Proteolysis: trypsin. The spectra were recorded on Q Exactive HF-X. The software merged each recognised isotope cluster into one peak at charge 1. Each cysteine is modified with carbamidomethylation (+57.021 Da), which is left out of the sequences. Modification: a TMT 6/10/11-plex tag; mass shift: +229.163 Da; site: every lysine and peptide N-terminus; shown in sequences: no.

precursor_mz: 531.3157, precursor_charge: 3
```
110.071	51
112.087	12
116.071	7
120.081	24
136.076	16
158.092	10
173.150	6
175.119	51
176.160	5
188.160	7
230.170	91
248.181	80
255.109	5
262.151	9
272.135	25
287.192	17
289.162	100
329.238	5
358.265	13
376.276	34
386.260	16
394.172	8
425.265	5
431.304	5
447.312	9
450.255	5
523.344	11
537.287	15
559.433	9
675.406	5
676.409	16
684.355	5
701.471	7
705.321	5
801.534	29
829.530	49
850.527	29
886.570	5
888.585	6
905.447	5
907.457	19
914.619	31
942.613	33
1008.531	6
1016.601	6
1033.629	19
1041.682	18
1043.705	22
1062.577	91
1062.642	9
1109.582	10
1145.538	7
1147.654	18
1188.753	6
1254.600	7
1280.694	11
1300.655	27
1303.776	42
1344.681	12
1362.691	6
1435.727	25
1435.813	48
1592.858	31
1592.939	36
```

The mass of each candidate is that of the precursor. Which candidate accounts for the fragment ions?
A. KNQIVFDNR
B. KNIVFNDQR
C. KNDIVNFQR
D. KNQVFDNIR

Answer: A
Matches (b and y ions) = 8 for A, 2 for B, 2 for C and 3 for D.

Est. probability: 99%
Peaks accounted for:
175.12	y1+ +R
289.16	y2+ +N
701.47	b2+ +KN
829.53	b3+ +Q
942.61	b4+ +I
1041.68	b5+ +V
1188.75	b6+ +F
1303.78	b7+ +D
158.09	y1-NH3+
272.14	y2-NH3+
559.43	a1+
801.53	a3+
914.62	a4+
112.09	imm R-NH3
120.08	imm F
230.17	tag ion